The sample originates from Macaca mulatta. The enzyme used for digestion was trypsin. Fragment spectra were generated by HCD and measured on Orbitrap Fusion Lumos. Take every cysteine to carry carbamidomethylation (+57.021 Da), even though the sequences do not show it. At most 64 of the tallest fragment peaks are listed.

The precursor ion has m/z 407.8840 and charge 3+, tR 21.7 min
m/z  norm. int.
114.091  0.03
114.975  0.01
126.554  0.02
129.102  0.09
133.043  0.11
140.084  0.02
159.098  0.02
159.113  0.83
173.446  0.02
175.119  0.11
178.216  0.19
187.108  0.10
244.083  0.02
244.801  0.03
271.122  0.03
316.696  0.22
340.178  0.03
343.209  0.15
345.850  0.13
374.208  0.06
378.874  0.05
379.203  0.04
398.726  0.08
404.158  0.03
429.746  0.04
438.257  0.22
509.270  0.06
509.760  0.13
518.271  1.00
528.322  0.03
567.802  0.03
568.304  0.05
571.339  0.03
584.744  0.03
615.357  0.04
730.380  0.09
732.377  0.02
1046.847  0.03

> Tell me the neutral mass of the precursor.
Result 1220.630 Da; calc: (m/z − 1.00728) × 3.

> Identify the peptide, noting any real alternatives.
SVCKDSTRIR
Confidence: 99%
Also possible: none close

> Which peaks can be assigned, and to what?
133.043 immonium C(cam), 159.113 a2, 175.119 y1, 187.108 b2, 316.696 y5^2, 345.850 y8^3, 374.208 y6^2, 378.874 y9^3, 404.158 int. CKD, 429.746 y7-17^2, 438.257 y7^2, 509.270 y8-18^2, 509.760 y8-17^2, 518.271 y8^2, 528.322 y4-17, 567.802 y9^2, 615.357 y5-17, 730.380 y6-17